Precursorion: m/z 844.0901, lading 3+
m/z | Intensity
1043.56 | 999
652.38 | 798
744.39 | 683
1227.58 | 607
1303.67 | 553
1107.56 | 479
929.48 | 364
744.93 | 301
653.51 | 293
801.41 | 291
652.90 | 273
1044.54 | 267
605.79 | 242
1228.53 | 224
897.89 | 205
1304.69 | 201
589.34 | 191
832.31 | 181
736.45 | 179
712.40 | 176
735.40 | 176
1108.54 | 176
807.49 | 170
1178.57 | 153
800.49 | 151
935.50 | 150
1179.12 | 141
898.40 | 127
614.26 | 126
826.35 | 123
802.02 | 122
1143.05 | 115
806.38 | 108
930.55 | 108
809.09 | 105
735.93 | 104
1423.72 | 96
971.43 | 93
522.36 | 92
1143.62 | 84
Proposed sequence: [TMTpro]-GQYFENPSPVN[Deamidated]GQAFTEIAR
Chance of being right: 0.90
Mods: a TMTpro tag on the N-terminus and deamidation on N11; Chemical formula: C107[13C]7H169N27[15N]2O36; Precursor error: +1.0 ppm; Explained intensity: 76%; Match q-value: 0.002; Organism: Streptomyces formicae; Precursor neutral mass: 2529.248 Da; Order not fixed by the main ion series: G1-F4, P7-S8, P9-V10, N11-G12, T16-I18
Ions assigned: 589.34 [y5] | 652.38 [y12++] | 712.40 [b10++] | 735.40 [y14-H2O++] | 736.45 [y6] | 744.39 [y14++] | 800.49 [b4] | 801.41 [y15++] | 807.49 [y7] | 897.89 [b14++] | 929.48 [b5] | 930.55 [b5 iso1] | 935.50 [y8] | 971.43 [b15++] | 1043.56 [b6] | 1044.54 [b6 iso1] | 1107.56 [y10] | 1108.54 [y10 iso1] | 1143.05 [b18++] | 1178.57 [b19++] | 1227.58 [b8] | 1228.53 [b8 iso1] | 1303.67 [y12] | 1304.69 [y12 iso1] | 1423.72 [b10]

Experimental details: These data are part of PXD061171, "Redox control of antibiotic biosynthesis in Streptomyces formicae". The sample under study is from Streptomyces formicae. Recorded for this sample: material: whole-cell biomass; medium: SFM agar; time: 5 days growth. Proteolytic enzyme: trypsin. MS/MS on Orbitrap Eclipse, fragmentation by CID. The fragment scans are low resolution (about ±0.5 m/z).